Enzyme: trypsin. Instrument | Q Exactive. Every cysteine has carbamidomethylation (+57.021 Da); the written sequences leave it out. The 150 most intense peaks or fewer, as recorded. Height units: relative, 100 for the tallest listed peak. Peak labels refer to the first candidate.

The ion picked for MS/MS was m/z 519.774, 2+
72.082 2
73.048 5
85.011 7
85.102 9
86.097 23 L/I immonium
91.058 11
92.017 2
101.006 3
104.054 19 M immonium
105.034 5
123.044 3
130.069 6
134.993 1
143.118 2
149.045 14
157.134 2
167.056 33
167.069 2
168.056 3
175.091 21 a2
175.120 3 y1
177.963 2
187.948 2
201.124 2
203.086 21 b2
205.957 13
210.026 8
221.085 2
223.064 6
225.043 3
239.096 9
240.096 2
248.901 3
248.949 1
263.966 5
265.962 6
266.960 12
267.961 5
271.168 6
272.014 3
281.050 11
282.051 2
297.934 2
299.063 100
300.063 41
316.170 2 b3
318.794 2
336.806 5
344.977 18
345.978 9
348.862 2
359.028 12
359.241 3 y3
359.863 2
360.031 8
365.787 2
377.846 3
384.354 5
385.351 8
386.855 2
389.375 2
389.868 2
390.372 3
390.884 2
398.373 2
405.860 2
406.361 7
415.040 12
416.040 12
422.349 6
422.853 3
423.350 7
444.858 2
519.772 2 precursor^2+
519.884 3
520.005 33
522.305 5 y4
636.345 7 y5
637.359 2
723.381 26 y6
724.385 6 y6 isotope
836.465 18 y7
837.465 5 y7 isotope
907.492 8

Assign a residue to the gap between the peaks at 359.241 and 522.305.
Spacing 163.064 -> tyrosine (Y), residue mass 163.063.

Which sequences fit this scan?
MALSNYALR - almost certain

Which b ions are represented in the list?
b2 and b3.